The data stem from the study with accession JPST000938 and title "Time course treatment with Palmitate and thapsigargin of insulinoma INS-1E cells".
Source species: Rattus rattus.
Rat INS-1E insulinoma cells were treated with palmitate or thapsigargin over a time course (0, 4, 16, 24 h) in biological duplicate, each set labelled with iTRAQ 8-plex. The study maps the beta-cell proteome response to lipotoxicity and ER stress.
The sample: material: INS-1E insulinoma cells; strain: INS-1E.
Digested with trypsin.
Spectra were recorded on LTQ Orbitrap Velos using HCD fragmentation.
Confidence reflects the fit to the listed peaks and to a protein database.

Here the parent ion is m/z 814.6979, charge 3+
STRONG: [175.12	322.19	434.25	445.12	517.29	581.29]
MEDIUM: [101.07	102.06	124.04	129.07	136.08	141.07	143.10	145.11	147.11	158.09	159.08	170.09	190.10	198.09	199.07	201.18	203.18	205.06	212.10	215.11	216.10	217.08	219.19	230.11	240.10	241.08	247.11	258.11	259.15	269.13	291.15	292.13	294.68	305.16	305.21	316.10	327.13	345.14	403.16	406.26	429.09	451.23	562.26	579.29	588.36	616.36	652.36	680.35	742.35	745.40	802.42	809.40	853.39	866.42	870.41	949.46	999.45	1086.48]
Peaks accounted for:
| m/z | ion |
|---|---|
| 175.12 | y1 +R |
| 322.19 | y2 +F |
| 451.23 | y3 +E |
| 579.29 | y4 +Q |
| 742.35 | y5 +Y |
| 870.41 | y6 +Q |
| 999.45 | y7 +E |
| 1086.48 | y8 +S |
| 434.25 | b1 +(itraq8)-E |
| 581.29 | b2 +M(ox) |
| 680.35 | b3 +V |
| 809.40 | b4 +E |
| 866.42 | b5 +G |
| 158.09 | y1-NH3 |
| 305.16 | y2-NH3 |
| 562.26 | y4-NH3 |
| 853.39 | y6-NH3 |
| 517.29 | b2-CH4SO |
| 616.36 | b3-CH4SO |
| 745.40 | b4-CH4SO |
| 802.42 | b5-CH4SO |
| 949.46 | b6-CH4SO |
| 406.26 | a1 |
| 652.36 | a3 |
| 141.07 | int(GT-H2O) |
| 159.08 | int(GT) |
| 198.09 | int(QS-H2O) |
| 199.07 | int(SE-H2O) |
| 205.06 | int(GM(ox)) |
| 212.10 | int(TQ-H2O) |
| 216.10 | int(QS) |
| 217.08 | int(SE) |
| 230.11 | int(TQ) |
| 240.10 | int(EQ-H2O) |
| 247.11 | int(M(ox)V) |
| 258.11 | int(EQ) |
| 292.13 | int(QY) |
| 327.13 | int(QSE-H2O) |
| 345.14 | int(QSE) |
| 101.07 | Imm-Q |
| 102.06 | Imm-E |
| 136.08 | Imm-Y |
| 305.21 | cleaved tag |
Sequences that fit:
1) (itraq8)-EM(ox)VEGM(ox)GGTQSEQYQEFR (0.99)
Modified residues: an iTRAQ 8-plex tag on the N-terminus, oxidation on M2 and oxidation on M6
Calculated monoisotopic mass: 2441.0782 Da
Precursor error: -2.6 ppm
Matched intensity: 74%
Cleavages seen: 13 of 17
Source protein: Phosphatidylinositol 3-kinase catalytic subunit type 3 (Pik3c3, O88763)
Protein positions: 782-799